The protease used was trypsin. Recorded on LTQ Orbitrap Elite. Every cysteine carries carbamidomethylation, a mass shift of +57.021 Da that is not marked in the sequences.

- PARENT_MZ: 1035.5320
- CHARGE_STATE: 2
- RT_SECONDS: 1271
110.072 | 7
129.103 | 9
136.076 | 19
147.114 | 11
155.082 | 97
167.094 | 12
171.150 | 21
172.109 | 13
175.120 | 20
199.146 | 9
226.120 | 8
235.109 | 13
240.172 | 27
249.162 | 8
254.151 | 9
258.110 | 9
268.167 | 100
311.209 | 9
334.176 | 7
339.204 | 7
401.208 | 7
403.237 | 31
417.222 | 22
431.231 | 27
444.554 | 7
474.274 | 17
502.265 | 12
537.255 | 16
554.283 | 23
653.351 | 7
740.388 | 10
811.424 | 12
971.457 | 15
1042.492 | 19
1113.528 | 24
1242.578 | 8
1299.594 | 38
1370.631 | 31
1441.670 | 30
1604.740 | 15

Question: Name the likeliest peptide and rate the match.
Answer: VVPGLYAAGEAACASVHGANR [secure, 99%]

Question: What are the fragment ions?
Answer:
mz,ion
175.120,y1
417.222,y4
554.283,y5
653.351,y6
740.388,y7
811.424,y8
971.457,y9
1042.492,y10
1113.528,y11
1242.578,y12
1299.594,y13
1370.631,y14
1441.670,y15
1604.740,y16
199.146,b2
537.255,y5-NH3
171.150,a2
155.082,int. PG
235.109,int. YA
254.151,int. VPG
258.110,int. AGE
268.167,int. PGL
334.176,int. GLY
431.231,int. PGLY
110.072,imm. H
136.076,imm. Y

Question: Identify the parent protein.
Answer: Succinate dehydrogenase flavoprotein subunit 1 SDH1 (CSKR_112810, A0A8T1MTS0, Clonorchis sinensis), residues 417 to 437.

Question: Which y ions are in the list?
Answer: y1, y4, y5, y6, y7, y8, y9, y10, y11, y12, y13, y14, y15 and y16.

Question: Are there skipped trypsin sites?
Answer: None present.